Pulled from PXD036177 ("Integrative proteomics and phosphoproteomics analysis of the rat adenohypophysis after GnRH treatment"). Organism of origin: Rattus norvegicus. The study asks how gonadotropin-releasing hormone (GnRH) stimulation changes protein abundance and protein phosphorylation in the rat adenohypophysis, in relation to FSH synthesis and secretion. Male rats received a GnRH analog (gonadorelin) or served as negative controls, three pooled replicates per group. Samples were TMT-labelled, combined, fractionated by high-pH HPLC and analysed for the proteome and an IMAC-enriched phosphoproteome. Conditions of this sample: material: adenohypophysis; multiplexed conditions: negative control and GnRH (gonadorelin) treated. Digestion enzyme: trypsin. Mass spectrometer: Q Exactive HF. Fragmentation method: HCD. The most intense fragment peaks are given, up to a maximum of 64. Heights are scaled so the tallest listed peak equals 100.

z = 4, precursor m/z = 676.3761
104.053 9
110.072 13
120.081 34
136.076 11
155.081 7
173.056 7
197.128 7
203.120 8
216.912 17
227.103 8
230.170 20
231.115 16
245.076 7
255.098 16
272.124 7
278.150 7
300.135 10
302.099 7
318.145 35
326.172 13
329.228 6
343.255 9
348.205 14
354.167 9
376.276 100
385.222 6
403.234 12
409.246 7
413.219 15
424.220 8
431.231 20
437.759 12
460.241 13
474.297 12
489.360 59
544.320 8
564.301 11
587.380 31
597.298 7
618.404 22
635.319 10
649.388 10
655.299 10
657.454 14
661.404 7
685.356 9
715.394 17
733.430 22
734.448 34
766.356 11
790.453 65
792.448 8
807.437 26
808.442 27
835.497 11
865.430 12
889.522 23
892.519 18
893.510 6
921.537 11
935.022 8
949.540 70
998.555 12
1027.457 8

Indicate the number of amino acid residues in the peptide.
Residues: 22.

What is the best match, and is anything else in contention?
[TMT6plex]-IMLFTGGPPTQGPGMVVGDELK[TMT6plex]
Estimated confidence: 0.99

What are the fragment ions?
376.276,y1+
489.360,y2+
618.404,y3+
733.430,y4+
790.453,y5+
889.522,y6+
343.255,b1+
474.297,b2+
587.380,b3+
734.448,b4+
835.497,b5+
892.519,b6+
949.540,b7+
155.081,int(GP)
173.056,int(GD)
203.120,int(MV-CO)
231.115,int(MV)
245.076,int(DE)
272.124,int(VGD)
302.099,int(GDE)
424.220,int(PPTQ)
104.053,Imm-M
120.081,Imm-F
230.170,intact tag